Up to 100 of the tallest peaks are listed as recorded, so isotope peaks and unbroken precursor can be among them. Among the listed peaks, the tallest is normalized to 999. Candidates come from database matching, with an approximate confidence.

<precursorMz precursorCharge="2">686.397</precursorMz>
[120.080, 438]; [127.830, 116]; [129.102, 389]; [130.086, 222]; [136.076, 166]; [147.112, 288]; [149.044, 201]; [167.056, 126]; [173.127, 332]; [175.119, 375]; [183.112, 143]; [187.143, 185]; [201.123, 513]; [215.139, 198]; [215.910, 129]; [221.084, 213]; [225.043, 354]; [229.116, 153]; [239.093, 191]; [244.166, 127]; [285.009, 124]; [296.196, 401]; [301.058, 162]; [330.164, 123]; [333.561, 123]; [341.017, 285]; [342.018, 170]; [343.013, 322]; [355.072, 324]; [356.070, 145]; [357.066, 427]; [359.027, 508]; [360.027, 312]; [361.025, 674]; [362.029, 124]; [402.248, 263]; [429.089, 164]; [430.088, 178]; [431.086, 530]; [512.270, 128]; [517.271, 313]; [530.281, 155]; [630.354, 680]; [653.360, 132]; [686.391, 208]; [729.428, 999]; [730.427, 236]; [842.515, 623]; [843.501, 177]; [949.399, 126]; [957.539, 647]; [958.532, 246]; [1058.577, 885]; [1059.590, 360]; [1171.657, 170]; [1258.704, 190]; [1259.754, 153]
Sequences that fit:
* LSLTDIVIDINR, 99%
Modifications: none
Elemental formula: C60H106N16O20
Calculated mass: 1370.7769 Da
Bond coverage: 10 of 11
Measured neutral mass: 1370.779 Da
Stretches of unproven order: I10-N11
Labelled peaks: 175.119 y1, 402.248 y3, 517.271 y4, 630.354 y5, 729.428 y6, 842.515 y7, 957.539 y8, 1058.577 y9, 1171.657 y10, 1258.704 y11, 201.123 b2, 530.281 b5, 183.112 b2-H2O, 296.196 b3-H2O, 512.270 b5-H2O, 173.127 a2, 686.391 precursor++, 187.143 internal LT-CO, 215.139 internal LT, 229.116 internal DI, 330.164 internal LTD, 730.427 y6 isotope

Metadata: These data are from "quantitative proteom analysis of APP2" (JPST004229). Organism: Arabidopsis thaliana. The peptides come from proteins digested with trypsin. Acquisition details: instrument Orbitrap Exploris 480, fragmentation HCD.